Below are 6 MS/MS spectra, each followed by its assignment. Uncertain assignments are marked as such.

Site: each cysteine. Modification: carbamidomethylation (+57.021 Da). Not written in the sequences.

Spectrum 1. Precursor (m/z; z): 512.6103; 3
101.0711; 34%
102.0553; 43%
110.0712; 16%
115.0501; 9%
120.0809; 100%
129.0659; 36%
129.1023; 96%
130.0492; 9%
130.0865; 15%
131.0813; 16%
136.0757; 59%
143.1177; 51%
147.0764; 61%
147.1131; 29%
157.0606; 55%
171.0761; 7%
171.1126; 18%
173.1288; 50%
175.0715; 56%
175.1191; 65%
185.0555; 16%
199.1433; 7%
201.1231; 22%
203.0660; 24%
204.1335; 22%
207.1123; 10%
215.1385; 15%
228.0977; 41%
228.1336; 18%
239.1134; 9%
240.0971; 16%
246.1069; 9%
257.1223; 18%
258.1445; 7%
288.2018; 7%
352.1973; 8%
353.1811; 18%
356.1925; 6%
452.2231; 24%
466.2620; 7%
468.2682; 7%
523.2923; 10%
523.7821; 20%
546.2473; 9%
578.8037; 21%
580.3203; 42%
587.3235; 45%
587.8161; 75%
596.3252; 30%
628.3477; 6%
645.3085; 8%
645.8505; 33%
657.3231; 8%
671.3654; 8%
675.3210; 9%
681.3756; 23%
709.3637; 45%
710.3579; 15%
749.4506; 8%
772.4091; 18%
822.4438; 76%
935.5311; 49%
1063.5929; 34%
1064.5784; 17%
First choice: SSAVQQLLEKNYR, 0.99
Modifications: none
Protein: Dimethyladenosine transferase (DIMT1, Q9UNQ2)
Position in protein: 244-256
Marked peaks: 822.4438 (y6), 587.8161 (y9-NH3^2+), 175.1191 (y1), 147.0764 (a2), 136.0757 (immonium Y), 175.0715 (b2), 157.0606 (b2-H2O), 143.1177 (int. AV-CO), 935.5311 (y7), 587.3235 (y9-H2O^2+), 709.3637 (y5), 102.0553 (immonium E), 580.3203 (y4), 228.0977 (b3-H2O), 101.0711 (immonium Q), 1063.5929 (y8), 645.8505 (y10^2+), 596.3252 (y9^2+), 452.2231 (y3), 681.3756 (y11^2+), 523.7821 (y8-NH3^2+), 228.1336 (int. VQ), 171.1126 (int. AV), 257.1223 (int. QQ), 523.2923 (y8-H2O^2+), 246.1069 (b3), 468.2682 (y7^2+), 258.1445 (int. EK), 356.1925 (int. VQQ)

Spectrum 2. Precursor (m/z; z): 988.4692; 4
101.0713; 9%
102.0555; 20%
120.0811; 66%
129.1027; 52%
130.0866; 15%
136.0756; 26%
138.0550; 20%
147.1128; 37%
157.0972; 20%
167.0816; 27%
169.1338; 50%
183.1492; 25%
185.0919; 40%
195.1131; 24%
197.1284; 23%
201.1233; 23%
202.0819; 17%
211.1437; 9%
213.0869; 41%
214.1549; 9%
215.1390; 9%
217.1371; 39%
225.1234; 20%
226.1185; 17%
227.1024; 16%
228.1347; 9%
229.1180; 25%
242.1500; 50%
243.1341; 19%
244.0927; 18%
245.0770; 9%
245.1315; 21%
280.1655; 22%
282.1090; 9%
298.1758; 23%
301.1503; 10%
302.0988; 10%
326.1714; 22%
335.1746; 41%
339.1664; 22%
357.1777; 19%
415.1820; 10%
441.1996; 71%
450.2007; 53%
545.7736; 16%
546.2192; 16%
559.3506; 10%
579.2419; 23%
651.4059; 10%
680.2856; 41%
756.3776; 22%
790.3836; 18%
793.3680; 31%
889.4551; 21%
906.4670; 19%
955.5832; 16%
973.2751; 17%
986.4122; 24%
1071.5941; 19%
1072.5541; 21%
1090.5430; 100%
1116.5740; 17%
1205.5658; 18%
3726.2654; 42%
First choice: LMGDEPDLDPDINKDFFESNVLQLDPSLLTEN[Deamidated]GMK, 0.90
Modifications: deamidation on N32
Marked peaks: 1090.5430 (y10), 441.1996 (int. PDLD), 120.0811 (immonium F), 450.2007 (y4), 129.1027 (y1-H2O), 680.2856 (y6), 335.1746 (y3), 217.1371 (a2), 147.1128 (y1), 793.3680 (y7), 986.4122 (b9), 579.2419 (y5), 298.1758 (int. PSL), 280.1655 (int. PSL-H2O), 326.1714 (int. PDL), 245.1315 (b2), 102.0555 (immonium E), 906.4670 (y8), 357.1777 (int. QLD), 1205.5658 (y11), 545.7736 (y10^2+), 546.2192 (b5), 130.0866 (y1-NH3), 301.1503 (int. SNV), 302.0988 (int. GDE), 101.0713 (immonium Q)

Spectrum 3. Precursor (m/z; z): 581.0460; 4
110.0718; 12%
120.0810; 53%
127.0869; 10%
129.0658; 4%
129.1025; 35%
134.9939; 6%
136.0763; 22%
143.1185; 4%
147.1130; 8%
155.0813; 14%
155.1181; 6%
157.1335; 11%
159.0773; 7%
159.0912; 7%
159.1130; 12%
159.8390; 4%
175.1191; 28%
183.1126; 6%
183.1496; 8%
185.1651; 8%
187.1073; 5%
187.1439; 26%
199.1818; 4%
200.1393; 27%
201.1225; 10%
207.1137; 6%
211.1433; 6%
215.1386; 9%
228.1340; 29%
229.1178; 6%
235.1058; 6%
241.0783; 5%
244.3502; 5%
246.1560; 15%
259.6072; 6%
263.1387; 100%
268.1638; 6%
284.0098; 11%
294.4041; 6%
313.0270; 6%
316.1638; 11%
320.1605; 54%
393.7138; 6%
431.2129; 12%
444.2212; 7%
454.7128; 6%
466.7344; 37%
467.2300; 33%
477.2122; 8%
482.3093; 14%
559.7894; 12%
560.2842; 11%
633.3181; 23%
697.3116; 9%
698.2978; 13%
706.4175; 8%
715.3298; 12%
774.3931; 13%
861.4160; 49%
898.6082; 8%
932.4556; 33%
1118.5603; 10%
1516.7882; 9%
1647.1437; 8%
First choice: QDKDDIINIFSVASGHLYER as its M+1 isotope, 0.90
Modifications: none
Protein: UDP-glucose:glycoprotein glucosyltransferase 1 (UGGT1, Q9NYU2)
Position in protein: 1250-1269
Marked peaks: 120.0810 (immonium F), 861.4160 (y7), 466.7344 (y8^2+), 932.4556 (y8), 467.2300 (y3), 175.1191 (y1), 633.3181 (y11^2+), 136.0763 (immonium Y), 774.3931 (y6), 698.2978 (b6-NH3), 110.0718 (immonium H), 431.2129 (y7^2+), 715.3298 (b6), 559.7894 (y10^2+), 1118.5603 (y10), 697.3116 (b6-H2O), 235.1058 (b4-H2O^2+)

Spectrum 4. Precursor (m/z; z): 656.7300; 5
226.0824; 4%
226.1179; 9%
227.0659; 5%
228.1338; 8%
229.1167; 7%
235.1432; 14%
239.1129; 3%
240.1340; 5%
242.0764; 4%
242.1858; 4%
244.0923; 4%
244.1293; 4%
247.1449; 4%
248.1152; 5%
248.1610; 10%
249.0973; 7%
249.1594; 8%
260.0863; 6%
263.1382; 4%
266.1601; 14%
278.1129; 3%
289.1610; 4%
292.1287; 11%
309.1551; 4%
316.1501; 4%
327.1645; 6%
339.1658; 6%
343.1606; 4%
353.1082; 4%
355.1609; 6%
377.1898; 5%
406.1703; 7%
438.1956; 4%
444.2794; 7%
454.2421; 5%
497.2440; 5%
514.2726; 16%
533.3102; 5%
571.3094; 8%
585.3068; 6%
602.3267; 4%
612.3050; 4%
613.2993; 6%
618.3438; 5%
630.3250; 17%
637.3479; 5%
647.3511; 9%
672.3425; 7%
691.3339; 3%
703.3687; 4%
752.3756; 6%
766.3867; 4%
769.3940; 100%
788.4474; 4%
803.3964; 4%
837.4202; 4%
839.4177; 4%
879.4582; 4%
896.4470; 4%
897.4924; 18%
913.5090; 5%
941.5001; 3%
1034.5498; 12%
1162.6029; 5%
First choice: KIYQNIQDGSLDLN[Deamidated]AAESGVQHKPSAPQGGR, 0.70; KIYQNIQ[Deamidated]DGSLDLNAAESGVQHKPSAPQGGR, 0.10; KIYQNIQDGSLDLNAAESGVQHKPSAPQGGR as its M+1 isotope, 0.05; none of these, 0.15
Protein: Ras-related protein Rab-14 (RAB14, P61106)
Position in protein: 171-201
Marked peaks, assuming the first: 769.3940 (y8), 897.4924 (y9), 630.3250 (b5-NH3), 514.2726 (y5), 266.1601 (int. HK), 1034.5498 (y10), 292.1287 (int. YQ), 647.3511 (b5), 226.1179 (int. PQ), 228.1338 (int. NI), 229.1167 (int. LD), 406.1703 (int. YQN), 672.3425 (y7), 585.3068 (y6), 752.3756 (y8-NH3), 260.0863 (int. DGS), 497.2440 (y5-NH3), 1162.6029 (y11), 533.3102 (b4), 244.1293 (int. SGV), 242.0764 (int. DGS-H2O), 703.3687 (y14^2+), 289.1610 (y3), 896.4470 (y18^2+), 242.1858 (b2), 316.1501 (int. SLD), 244.0923 (int. QD)

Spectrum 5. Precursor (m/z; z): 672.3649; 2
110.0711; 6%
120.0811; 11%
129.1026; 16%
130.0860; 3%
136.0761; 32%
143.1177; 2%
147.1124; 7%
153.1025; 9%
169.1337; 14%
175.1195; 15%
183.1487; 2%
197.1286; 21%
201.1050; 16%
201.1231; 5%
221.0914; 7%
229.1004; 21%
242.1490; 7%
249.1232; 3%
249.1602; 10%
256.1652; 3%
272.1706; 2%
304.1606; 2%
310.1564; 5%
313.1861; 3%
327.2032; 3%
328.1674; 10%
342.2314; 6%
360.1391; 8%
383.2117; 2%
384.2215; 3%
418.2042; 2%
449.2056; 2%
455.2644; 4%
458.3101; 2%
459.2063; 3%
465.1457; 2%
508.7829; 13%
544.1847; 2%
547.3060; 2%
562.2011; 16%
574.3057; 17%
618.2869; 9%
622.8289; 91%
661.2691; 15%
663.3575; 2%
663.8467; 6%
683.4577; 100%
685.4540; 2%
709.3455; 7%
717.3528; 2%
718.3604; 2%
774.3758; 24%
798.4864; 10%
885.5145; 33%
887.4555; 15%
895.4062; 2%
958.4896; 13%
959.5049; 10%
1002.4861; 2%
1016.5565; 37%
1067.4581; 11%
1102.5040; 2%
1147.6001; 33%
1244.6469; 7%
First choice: VPMMSDPKAVLR, 0.99
Modifications: none
Protein: Pigment epithelium-derived factor (SERPINF1, P36955)
Position in protein: 241-252
Marked peaks: 683.4577 (y6), 622.8289 (y11^2+), 1016.5565 (y9), 1147.6001 (y10), 885.5145 (y8), 229.1004 (int. PM), 197.1286 (b2), 574.3057 (y10^2+), 562.2011 (int. PMMSD), 201.1050 (int. PM-CO), 661.2691 (b6), 175.1195 (y1), 169.1337 (a2), 508.7829 (y9^2+), 328.1674 (b3), 798.4864 (y7), 360.1391 (int. PMM), 1244.6469 (y11), 342.2314 (y6^2+), 663.8467 (prec-NH3^2+), 310.1564 (b3-H2O), 459.2063 (b4), 458.3101 (y4), 663.3575 (prec-H2O^2+), 465.1457 (int. MMSD)

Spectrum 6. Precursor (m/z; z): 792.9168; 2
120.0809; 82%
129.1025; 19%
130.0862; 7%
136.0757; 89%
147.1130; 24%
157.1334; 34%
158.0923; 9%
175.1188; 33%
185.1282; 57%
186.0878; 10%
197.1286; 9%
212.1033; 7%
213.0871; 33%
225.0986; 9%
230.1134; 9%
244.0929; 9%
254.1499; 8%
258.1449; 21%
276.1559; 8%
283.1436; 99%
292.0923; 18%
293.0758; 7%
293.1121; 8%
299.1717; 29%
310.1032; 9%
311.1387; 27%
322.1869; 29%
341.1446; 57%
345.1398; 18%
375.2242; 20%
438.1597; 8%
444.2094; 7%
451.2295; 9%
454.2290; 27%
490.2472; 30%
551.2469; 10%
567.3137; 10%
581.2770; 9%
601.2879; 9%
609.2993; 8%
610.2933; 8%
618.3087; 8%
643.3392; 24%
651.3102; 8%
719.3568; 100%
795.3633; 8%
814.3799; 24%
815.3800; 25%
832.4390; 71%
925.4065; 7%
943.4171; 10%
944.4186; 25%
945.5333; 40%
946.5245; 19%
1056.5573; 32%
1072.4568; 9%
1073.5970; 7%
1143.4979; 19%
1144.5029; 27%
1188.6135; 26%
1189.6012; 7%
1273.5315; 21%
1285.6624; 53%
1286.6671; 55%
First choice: IANPDQLLTQDVEK as its M+1 isotope, 0.90
Modifications: none
Protein: ATP-binding cassette sub-family D member 3 (ABCD3, P28288)
Position in protein: 182-195
Marked peaks: 719.3568 (y6), 832.4390 (y7), 185.1282 (b2), 341.1446 (int. PDQ), 1286.6671 (y11 iso1), 1285.6624 (y11), 945.5333 (y8), 157.1334 (a2), 1056.5573 (y9-NH3), 490.2472 (y4), 299.1717 (b3), 454.2290 (int. PDQL), 1188.6135 (y10), 643.3392 (y11^2+), 147.1130 (y1), 258.1449 (y2-H2O), 375.2242 (y3), 129.1025 (y1-H2O), 345.1398 (int. TQD), 567.3137 (int. PDQLL), 601.2879 (y5-NH3), 276.1559 (y2), 618.3087 (y5), 130.0862 (y1-NH3), 1073.5970 (y9), 444.2094 (int. TQDV)

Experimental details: Derived from Homo sapiens. The peptides come from proteins digested with trypsin. How were the ions fragmented? By HCD.